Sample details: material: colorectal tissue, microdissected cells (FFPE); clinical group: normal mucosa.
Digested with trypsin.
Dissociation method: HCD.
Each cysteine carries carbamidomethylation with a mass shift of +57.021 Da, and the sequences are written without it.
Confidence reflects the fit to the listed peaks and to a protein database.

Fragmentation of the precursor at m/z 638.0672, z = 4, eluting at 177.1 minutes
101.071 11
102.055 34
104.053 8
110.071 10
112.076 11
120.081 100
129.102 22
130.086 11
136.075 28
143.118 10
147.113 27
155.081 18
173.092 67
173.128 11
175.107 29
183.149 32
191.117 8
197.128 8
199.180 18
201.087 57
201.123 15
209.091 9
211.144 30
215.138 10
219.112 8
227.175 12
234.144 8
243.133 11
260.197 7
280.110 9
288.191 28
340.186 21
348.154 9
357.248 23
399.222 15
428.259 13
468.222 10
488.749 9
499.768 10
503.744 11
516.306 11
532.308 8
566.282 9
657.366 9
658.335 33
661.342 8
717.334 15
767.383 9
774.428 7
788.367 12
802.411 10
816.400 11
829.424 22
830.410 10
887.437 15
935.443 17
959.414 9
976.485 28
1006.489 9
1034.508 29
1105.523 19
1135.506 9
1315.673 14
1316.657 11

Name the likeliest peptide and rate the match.
AEFASCRLEAVPLEFGDYHPLK
Estimated probability: 98%

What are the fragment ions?
| m/z | ion |
|---|---|
| 102.055 | immonium E |
| 110.071 | immonium H |
| 120.081 | immonium F |
| 129.102 | y1-18 |
| 130.086 | y1-17 |
| 136.075 | immonium Y |
| 147.113 | y1 |
| 173.092 | a2 |
| 183.149 | int(PL-28) |
| 191.117 | int(FA-28) |
| 197.128 | int(VP) |
| 201.087 | b2 |
| 211.144 | int(PL) |
| 215.138 | int(LE-28) |
| 219.112 | int(FA) |
| 243.133 | int(LE) |
| 260.197 | y2 |
| 340.186 | int(PLE) |
| 348.154 | b3 |
| 357.248 | y3 |
| 468.222 | b8^2+ |
| 488.749 | y8^2+ |
| 657.366 | y5 |
| 658.335 | y11^2+ |
| 829.424 | y7 |
| 935.443 | b8 |
| 976.485 | y8 |
| 1105.523 | y9 |
| 1135.506 | b10 |
| 1315.673 | y11 |

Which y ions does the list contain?
y1, y2, y3, y5, y7, y8, y9 and y11.